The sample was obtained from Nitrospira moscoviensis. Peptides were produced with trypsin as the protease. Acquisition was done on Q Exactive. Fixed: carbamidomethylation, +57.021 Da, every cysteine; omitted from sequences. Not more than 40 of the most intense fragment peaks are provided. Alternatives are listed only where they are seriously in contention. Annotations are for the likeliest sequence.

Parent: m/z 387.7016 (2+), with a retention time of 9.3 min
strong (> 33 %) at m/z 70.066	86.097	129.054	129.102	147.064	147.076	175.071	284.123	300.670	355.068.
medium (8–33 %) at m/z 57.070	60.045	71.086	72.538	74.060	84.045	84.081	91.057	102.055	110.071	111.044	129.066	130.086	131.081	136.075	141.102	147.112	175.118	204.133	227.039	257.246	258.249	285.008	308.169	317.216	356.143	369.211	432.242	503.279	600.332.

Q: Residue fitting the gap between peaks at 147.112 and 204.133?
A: Delta = 57.021; match: glycine (G) (residue mass 57.021).

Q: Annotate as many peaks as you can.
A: 70.066 (immonium P); 147.076 (a2); 300.670 (y6 2+); 86.097 (immonium L/I); 284.123 (internal-PAD); 129.102 (y1-H2O); 175.071 (b2); 84.081 (immonium K-NH3); 317.216 (y3); 204.133 (y2); 503.279 (y5); 147.112 (y1); 600.332 (y6); 60.045 (a1); 432.242 (y4); 130.086 (y1-NH3)

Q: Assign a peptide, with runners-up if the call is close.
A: SSPADIGK [0.99]

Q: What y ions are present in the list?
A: y1, y2, y3, y4, y5 and y6.

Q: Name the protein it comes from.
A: Multidrug efflux system protein (NITMOv2_0025, A0A0K2G6J6), residues 777 to 784.

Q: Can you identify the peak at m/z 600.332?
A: It is y6 at m/z 600.332: the last 6 residues (PADIGK), charge 1+.